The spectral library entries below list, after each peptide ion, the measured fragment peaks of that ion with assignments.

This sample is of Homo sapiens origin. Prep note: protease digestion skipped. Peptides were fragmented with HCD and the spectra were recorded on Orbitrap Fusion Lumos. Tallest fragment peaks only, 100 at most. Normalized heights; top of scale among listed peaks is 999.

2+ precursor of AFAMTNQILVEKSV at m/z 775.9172
[110.071,110], [120.081,544] <imm. F>, [124.039,176], [127.086,122], [129.102,647], [136.075,214],
[155.081,102], [169.097,185], [169.133,164], [171.076,182], [173.092,114], [173.128,90],
[175.090,79], [178.219,91], [182.081,148], [183.149,80], [187.108,102] <y2-H2O>, [188.037,229],
[191.118,611] <a2>, [197.128,128], [199.180,82], [201.123,119], [205.064,625], [213.122,89],
[213.159,80], [214.698,76], [217.134,90], [219.113,549] <b2>, [226.117,94], [227.176,82],
[231.097,77], [240.134,362], [243.108,131], [245.128,132], [252.134,209], [254.150,94],
[258.145,118], [270.144,155], [280.026,74], [281.149,221], [290.150,739] <b3>, [304.132,83] <AMT internal>,
[318.148,348], [323.171,99], [325.187,162], [333.213,261] <y3>, [336.257,91], [341.185,82],
[341.218,97], [351.203,131], [356.192,100] <NQI internal>, [389.183,196], [438.234,117], [456.243,97],
[462.255,333] <y4>, [469.277,99] <NQIL internal>, [494.666,130], [543.293,74], [561.324,192] <y5>, [564.315,114],
[567.864,92], [570.190,81], [570.326,85], [570.688,91], [577.917,74], [578.695,163],
[579.197,197], [593.091,73], [622.243,111], [635.739,103], [658.305,82], [674.409,274] <y6>,
[692.379,109], [699.999,84], [710.330,105], [739.382,77], [764.343,113] <b7>, [787.490,96] <y7>,
[820.432,373], [838.911,79], [860.393,125] <b8-NH3>, [876.752,84], [877.425,138] <b8>, [915.554,87] <y8>,
[918.450,78], [919.503,450], [1029.593,179] <y9>, [1048.544,352], [1103.518,131], [1130.641,343] <y10>,
[1156.379,268], [1157.387,277], [1163.571,729], [1216.601,118], [1234.604,999], [1238.623,82],
[1261.677,226] <y11>, [1269.463,106], [1332.716,241] <y12>, [1347.687,477]
Estimated confidence: secure

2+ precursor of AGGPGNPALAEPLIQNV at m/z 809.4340
[118.086,86] <y1>, [169.097,52] <PA internal>, [172.108,49], [173.092,52], [183.149,127] <PL-CO internal>, [186.124,98],
[198.076,153], [198.087,48], [211.144,203] <PL internal>, [214.119,56] <y2-H2O>, [215.103,280] <y2-NH3>, [221.092,71],
[225.098,73], [226.082,194], [227.103,51] <EP internal>, [232.129,443] <y2>, [242.150,260] <IQ internal>, [243.109,175] <QN internal>,
[244.093,98], [269.124,171] <PGN internal>, [280.129,212] <AEP-H2O internal>, [282.181,77] <PAL internal>, [297.155,75], [298.139,104] <AEP internal>,
[324.228,127] <PLI internal>, [325.151,92], [326.134,53], [326.148,48] <GPGN internal>, [340.127,51], [340.161,52] <b5>,
[342.177,554] <y3-H2O>, [343.160,307] <y3-NH3>, [353.218,86] <PALA internal>, [356.193,61] <IQN internal>, [357.176,108], [360.187,337] <y3>,
[383.168,62], [407.265,76], [409.183,117], [411.223,86] <LAEP internal>, [419.167,62], [435.260,78],
[436.194,48] <b6-H2O>, [437.178,619] <b6-NH3>, [452.287,235] <PLIQ internal>, [454.204,337] <b6>, [468.233,57], [473.273,63] <y4>,
[482.261,267] <PALAE internal>, [516.759,122], [522.267,75], [524.308,113], [534.232,97] <b7-NH3>, [550.300,46] <PGNPAL internal>,
[551.256,63] <b7>, [566.330,98] <PLIQN internal>, [567.314,166], [579.314,85] <PALAEP internal>, [604.280,49] <b8-H2O>, [605.268,219] <b8-NH3>,
[621.339,51], [622.293,179] <b8>, [647.314,64], [664.340,66], [666.381,98] <y6-NH3>, [683.409,439] <y6>,
[690.357,90], [692.398,127], [707.384,48] <a9>, [717.369,91] <b9-H2O>, [718.352,286] <b9-NH3>, [735.379,367] <b9>,
[750.384,74], [758.424,55], [761.396,49], [777.422,53], [778.421,61] <a10>, [788.403,86] <b10-H2O>,
[789.390,198] <b10-NH3>, [805.482,153], [806.414,302] <b10>, [812.453,58] <y7>, [864.417,56], [890.437,66],
[907.464,65] <a11>, [917.445,160] <b11-H2O>, [918.434,279] <b11-NH3>, [933.544,75], [935.458,999] <b11>, [990.566,59],
[1047.586,46], [1048.567,80], [1127.590,72] <b13-H2O>, [1128.577,91] <b13-NH3>, [1145.594,583] <b13>, [1147.620,47],
[1164.660,77] <y11>, [1241.653,56] <b14-NH3>, [1258.678,205] <b14>, [1386.737,51] <b15>
Estimated confidence: secure